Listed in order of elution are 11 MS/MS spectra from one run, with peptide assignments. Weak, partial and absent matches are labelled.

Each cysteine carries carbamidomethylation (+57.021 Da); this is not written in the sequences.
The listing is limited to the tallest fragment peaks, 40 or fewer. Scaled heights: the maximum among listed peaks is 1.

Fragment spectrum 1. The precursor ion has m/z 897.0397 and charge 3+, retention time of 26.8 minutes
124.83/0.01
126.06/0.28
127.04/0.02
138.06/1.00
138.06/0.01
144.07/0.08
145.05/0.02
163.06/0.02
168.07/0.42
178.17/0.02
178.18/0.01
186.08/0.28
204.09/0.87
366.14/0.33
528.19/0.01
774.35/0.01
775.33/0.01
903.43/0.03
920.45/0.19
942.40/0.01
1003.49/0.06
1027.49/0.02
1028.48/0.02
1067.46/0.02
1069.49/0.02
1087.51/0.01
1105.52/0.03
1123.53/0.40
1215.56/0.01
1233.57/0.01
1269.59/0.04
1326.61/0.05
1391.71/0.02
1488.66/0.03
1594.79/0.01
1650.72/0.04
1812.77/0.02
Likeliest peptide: no reliable match
Observed mass: 2688.097 Da

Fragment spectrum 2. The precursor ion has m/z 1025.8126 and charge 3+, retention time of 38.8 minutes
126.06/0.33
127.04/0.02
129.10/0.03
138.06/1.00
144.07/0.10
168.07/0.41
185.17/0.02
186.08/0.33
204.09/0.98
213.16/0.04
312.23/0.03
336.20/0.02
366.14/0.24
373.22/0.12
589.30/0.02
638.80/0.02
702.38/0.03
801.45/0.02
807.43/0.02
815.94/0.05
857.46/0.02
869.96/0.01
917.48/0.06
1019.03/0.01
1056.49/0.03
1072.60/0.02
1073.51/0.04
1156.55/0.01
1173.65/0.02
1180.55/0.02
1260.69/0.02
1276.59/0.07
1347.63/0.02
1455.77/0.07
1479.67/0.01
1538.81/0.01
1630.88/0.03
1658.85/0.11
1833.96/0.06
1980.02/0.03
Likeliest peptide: GKAN[+1444.5339]STGTLVITDPTR (prob. 0.90)
PTMs: an N-glycan of composition HexNAc4Hex3Fuc1 on N4
Formula: C124H211N25O64
Intensity explained: 80%
Bond coverage: 7 of 15
Observed mass: 3074.416 Da
Annotated peaks: 373.22 [y3 +PTR]; 589.30 [y5 +TD]; 702.38 [y6 +I]; 801.45 [y7 +V]; 1072.60 [y10 +GTL]; 1173.65 [y11 +T]; 1260.69 [y12 +S]; 138.06 [ox HexNAc fragment]; 144.07 [ox HexNAc fragment]; 168.07 [ox HexNAc-2H2O]; 186.08 [ox HexNAc-H2O]; 204.09 [ox HexNAc]; 366.14 [ox HexHexNAc]; 815.94 [Y0^2]; 917.48 [Y1^2]; 1019.03 [Y2^2]; 1630.88 [Y0]; 1833.96 [Y1]; 1980.02 [Y1+Fuc]; 185.17 [internal LV-CO]; 213.16 [internal LV]

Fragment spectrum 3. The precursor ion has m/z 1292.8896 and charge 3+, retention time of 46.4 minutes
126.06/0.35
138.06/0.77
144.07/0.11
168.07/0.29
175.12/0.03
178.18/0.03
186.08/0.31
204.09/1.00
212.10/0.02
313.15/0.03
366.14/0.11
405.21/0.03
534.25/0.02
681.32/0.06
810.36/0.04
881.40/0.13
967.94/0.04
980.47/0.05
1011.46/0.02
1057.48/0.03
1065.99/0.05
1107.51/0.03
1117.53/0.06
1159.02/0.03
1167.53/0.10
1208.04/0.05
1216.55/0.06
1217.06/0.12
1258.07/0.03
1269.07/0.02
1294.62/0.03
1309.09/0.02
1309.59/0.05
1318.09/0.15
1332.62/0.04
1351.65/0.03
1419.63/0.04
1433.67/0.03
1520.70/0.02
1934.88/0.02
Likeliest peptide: SDVPNTSPNSTSQHVAEFETER, glycosylated (about 1445 Da of glycan, composition uncertain) (prob. 0.90)
Observed mass: 3875.647 Da
Annotated peaks: 175.12 [y1 +R]; 405.21 [y3 +TE]; 534.25 [y4 +E]; 681.32 [y5 +F]; 810.36 [y6 +E]; 881.40 [y7 +A]; 980.47 [y8 +V]; 1117.53 [y9 +H]; 1332.62 [y11 +SQ]; 1433.67 [y12 +T]; 1520.70 [y13 +S]; 1065.99 [y19^2]; 1057.48 [y19-NH3^2]; 138.06 [ox HexNAc fragment]; 144.07 [ox HexNAc fragment]; 168.07 [ox HexNAc-2H2O]; 186.08 [ox HexNAc-H2O]; 204.09 [ox HexNAc]; 366.14 [ox HexHexNAc]; 1216.55 [Y0^2]; 1318.09 [Y1^2]; 1419.63 [Y2^2]; 212.10 [internal PN]; 313.15 [internal PNT]; 1217.06 [Y0^2 iso1]

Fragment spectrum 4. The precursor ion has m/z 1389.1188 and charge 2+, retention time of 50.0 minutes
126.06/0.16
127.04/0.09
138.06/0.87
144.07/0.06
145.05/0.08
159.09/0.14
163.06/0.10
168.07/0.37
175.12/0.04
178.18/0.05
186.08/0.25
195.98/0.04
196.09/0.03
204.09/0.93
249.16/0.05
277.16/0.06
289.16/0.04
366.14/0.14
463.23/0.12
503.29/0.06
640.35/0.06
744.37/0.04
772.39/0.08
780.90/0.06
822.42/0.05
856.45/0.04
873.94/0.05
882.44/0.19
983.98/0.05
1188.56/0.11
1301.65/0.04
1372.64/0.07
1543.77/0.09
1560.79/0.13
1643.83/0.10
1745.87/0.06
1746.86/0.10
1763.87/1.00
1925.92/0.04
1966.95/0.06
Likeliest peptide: LYWISSGN[+1216.4229]HTINR (prob. 0.90)
PTMs: an N-glycan of composition HexNAc2Hex5 on N8
Formula: C116H181N23O55
Intensity explained: 77%
Bond coverage: 6 of 12
Observed mass: 2776.223 Da
Annotated peaks: 175.12 [y1 +R]; 289.16 [y2 +N]; 503.29 [y4 +TI]; 640.35 [y5 +H]; 277.16 [b2 +LY]; 463.23 [b3 +W]; 249.16 [a2]; 138.06 [ox HexNAc fragment]; 144.07 [ox HexNAc fragment]; 168.07 [ox HexNAc-2H2O]; 186.08 [ox HexNAc-H2O]; 204.09 [ox HexNAc]; 366.14 [ox HexHexNAc]; 780.90 [Y0^2]; 882.44 [Y1^2]; 983.98 [Y2^2]; 1560.79 [Y0]; 1763.87 [Y1]; 1966.95 [Y2]; 159.09 [Imm-W]

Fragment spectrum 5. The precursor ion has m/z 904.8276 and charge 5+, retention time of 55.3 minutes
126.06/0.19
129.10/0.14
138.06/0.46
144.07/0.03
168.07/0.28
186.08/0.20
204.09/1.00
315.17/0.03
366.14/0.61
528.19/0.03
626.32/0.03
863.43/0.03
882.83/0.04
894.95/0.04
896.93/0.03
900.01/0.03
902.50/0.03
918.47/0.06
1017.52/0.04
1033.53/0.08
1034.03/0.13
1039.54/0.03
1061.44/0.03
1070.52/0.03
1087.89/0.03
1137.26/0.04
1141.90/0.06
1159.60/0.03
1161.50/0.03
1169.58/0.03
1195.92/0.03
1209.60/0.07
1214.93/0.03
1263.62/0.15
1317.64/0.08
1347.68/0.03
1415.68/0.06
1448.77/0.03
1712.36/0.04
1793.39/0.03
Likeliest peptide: not identified
Observed mass: 4519.102 Da

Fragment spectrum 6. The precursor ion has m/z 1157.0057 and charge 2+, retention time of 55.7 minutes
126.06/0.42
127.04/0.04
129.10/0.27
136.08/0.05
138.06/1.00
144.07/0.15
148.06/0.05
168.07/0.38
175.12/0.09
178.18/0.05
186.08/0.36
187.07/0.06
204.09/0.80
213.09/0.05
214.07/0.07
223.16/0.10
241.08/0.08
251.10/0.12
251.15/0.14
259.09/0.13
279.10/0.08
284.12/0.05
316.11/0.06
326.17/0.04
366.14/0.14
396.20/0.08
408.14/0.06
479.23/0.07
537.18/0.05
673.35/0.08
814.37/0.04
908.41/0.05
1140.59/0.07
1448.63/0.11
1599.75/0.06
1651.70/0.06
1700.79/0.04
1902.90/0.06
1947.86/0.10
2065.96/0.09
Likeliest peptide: unknown
Observed mass: 2311.997 Da

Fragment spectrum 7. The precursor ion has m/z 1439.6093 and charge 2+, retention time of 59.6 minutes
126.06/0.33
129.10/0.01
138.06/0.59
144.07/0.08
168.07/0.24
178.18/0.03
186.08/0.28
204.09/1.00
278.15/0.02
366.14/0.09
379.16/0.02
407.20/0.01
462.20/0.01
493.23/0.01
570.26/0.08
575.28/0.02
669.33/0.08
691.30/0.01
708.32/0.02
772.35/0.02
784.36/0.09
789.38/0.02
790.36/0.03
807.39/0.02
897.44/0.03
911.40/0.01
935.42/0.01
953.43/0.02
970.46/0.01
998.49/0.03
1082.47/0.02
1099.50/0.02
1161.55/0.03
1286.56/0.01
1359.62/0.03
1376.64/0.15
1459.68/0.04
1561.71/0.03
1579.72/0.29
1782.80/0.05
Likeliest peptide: TN[+1501.5553]YTIDVYEMK (prob. 0.90)
PTMs: an N-glycan of composition HexNAc5Hex3 on N2
Formula: C119H188N18O61S
Intensity explained: 87%
Bond coverage: 8 of 10
Observed mass: 2877.204 Da
Annotated peaks: 278.15 [y2 +MK]; 407.20 [y3 +E]; 570.26 [y4 +Y]; 669.33 [y5 +V]; 784.36 [y6 +D]; 897.44 [y7 +I]; 998.49 [y8 +T]; 1161.55 [y9 +Y]; 379.16 [b3 +TNY]; 708.32 [b6 +TID]; 807.39 [b7 +V]; 970.46 [b8 +Y]; 1099.50 [b9 +E]; 129.10 [y1-H2O]; 462.20 [b4-H2O]; 575.28 [b5-H2O]; 691.30 [b6-NH3]; 789.38 [b7-H2O]; 790.36 [b7-NH3]; 953.43 [b8-NH3]; 1082.47 [b9-NH3]; 138.06 [ox HexNAc fragment]; 144.07 [ox HexNAc fragment]; 168.07 [ox HexNAc-2H2O]; 186.08 [ox HexNAc-H2O]; 204.09 [ox HexNAc]; 366.14 [ox HexHexNAc]; 1376.64 [Y0]; 1579.72 [Y1]; 1782.80 [Y2]; 493.23 [internal YTID]

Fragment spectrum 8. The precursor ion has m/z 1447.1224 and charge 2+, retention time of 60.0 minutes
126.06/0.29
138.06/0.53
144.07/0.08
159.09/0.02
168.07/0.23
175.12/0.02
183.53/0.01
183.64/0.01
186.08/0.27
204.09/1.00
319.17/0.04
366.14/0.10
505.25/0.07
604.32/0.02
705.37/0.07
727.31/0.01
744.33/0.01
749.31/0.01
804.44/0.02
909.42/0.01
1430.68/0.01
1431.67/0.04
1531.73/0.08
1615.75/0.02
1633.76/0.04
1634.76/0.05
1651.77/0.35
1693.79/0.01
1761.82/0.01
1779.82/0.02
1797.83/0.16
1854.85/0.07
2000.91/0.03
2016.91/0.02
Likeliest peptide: ETWNN[+1444.5339]VTVWGSR (prob. 0.90)
PTMs: an N-glycan of composition HexNAc4Hex3Fuc1 on N5
Formula: C120H185N23O59
Intensity explained: 84%
Bond coverage: 6 of 11
Observed mass: 2892.230 Da
Annotated peaks: 175.12 [y1 +R]; 319.17 [y3 +GS]; 505.25 [y4 +W]; 604.32 [y5 +V]; 705.37 [y6 +T]; 804.44 [y7 +V]; 744.33 [b6]; 727.31 [b6-NH3]; 138.06 [ox HexNAc fragment]; 144.07 [ox HexNAc fragment]; 168.07 [ox HexNAc-2H2O]; 186.08 [ox HexNAc-H2O]; 204.09 [ox HexNAc]; 366.14 [ox HexHexNAc]; 1651.77 [Y1]; 1797.83 [Y1+Fuc]; 1854.85 [Y2]; 2000.91 [Y2+Fuc]; 2016.91 [Y3]; 159.09 [Imm-W]

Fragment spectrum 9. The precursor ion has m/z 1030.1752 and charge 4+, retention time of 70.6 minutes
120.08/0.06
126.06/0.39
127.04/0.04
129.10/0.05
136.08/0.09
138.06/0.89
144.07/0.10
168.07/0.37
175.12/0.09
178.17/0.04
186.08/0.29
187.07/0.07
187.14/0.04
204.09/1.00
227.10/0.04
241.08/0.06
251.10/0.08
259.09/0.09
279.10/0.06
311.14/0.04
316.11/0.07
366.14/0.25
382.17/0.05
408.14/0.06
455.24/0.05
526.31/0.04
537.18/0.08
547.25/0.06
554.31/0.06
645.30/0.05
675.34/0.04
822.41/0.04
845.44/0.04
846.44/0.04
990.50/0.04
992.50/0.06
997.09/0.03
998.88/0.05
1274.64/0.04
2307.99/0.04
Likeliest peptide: unknown
Observed mass: 4116.672 Da

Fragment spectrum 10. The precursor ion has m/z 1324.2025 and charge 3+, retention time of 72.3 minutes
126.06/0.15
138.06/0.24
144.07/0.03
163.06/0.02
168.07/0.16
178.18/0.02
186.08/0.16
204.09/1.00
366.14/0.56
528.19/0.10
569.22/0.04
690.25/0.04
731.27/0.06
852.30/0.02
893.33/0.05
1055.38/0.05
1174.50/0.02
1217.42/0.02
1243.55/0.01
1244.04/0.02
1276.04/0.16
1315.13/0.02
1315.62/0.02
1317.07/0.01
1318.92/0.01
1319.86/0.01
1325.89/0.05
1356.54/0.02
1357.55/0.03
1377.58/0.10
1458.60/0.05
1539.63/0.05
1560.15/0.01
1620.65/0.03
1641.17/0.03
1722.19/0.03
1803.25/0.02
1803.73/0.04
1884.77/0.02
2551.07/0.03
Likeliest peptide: unidentified
Observed mass: 3969.586 Da

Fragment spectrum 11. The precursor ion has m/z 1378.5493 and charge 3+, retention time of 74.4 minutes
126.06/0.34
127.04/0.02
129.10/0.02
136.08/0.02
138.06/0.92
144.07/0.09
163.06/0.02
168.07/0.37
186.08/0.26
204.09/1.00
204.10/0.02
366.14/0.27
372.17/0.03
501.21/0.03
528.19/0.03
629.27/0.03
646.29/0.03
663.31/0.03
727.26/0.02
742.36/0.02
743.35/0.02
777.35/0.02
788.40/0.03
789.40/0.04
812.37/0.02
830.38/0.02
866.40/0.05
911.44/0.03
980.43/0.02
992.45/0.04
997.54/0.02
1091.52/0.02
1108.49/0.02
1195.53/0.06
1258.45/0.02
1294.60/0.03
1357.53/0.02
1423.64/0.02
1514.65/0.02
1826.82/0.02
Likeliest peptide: VSGANPMSSNK with an N-glycan of about 3042 Da, composition not settled (prob. 0.90)
Observed mass: 4132.626 Da
Annotated peaks: 663.31 [y6]; 777.35 [y7 +N]; 992.45 [y10 +SGA]; 129.10 [y1-H2O]; 646.29 [y6-NH3]; 830.38 [y8-H2O]; 138.06 [ox HexNAc fragment]; 144.07 [ox HexNAc fragment]; 168.07 [ox HexNAc-2H2O]; 186.08 [ox HexNAc-H2O]; 204.09 [ox HexNAc]; 366.14 [ox HexHexNAc]; 528.19 [ox Hex2HexNAc]; 1091.52 [Y0]; 1294.60 [Y1]

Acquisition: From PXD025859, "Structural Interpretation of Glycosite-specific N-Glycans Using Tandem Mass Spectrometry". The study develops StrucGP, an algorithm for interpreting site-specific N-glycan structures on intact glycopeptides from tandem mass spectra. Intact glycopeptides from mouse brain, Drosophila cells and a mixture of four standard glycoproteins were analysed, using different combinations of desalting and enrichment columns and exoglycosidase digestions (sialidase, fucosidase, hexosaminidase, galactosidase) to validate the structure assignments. Experimental condition: organism: Mus musculus; material: brain; treatment: sialidase. Protease used: trypsin. Acquisition: HCD on Orbitrap Fusion Lumos.